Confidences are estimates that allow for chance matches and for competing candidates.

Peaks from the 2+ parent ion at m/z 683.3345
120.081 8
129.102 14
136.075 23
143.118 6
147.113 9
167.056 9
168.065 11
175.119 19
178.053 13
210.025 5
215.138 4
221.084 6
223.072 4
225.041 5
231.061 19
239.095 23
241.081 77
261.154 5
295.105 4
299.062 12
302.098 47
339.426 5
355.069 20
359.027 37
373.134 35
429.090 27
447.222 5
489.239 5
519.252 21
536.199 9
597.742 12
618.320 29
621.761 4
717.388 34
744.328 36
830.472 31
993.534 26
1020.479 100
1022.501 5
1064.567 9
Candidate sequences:
- DDAAYIVVNGSNK: very high
Modified residues: none
Theoretical neutral mass: 1364.6572 Da
Error: -2.0 ppm
Matched intensity: 40%
Bonds covered: 9 of 12
Precursor neutral mass: 1364.654 Da
Stretches of unproven order: N9-S11
Fragment ions:
120.081 8 ?
129.102 14 y1-H2O
136.075 23 Y immonium
143.118 6 ?
147.113 9 y1
167.056 9 ?
168.065 11 ?
175.119 19 ?
178.053 13 ?
210.025 5 ?
215.138 4 ?
221.084 6 ?
223.072 4 ?
225.041 5 ?
231.061 19 b2
239.095 23 ?
241.081 77 ?
261.154 5 y2
295.105 4 ?
299.062 12 ?
302.098 47 b3
339.426 5 ?
355.069 20 ?
359.027 37 ?
373.134 35 b4
429.090 27 ?
447.222 5 ?
489.239 5 ?
519.252 21 y5
536.199 9 b5
597.742 12 ?
618.320 29 y6
621.761 4 ?
717.388 34 y7
744.328 36 ?
830.472 31 y8
993.534 26 y9
1020.479 100 ?
1022.501 5 ?
1064.567 9 y10

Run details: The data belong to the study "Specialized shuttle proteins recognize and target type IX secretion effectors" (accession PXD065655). The analysed material came from Flavobacterium johnsoniae. The study asks which PorP/SprF-like shuttle proteins recognize Type B C-terminal domains (CTDs) of type IX secretion substrates in Flavobacterium johnsoniae. Strains producing sfGFP fused to various CTDs, or periplasmic sfGFP as a control, were cross-linked and anti-GFP pull-downs were analysed by label-free quantitative proteomics, with three biological replicates each injected three times. Experimental condition: strain: CJ1827 (streptomycin-resistant derivative of ATCC 17061); material: cell lysate; medium: Casitone Yeast Extract (CYE); extract: anti-GFP co-immunoprecipitation after DSSO cross-linking. For digestion, trypsin was used. Acquisition instrument: Q Exactive Plus. Fragments with a clear isotope pattern were recalculated as singly charged ions.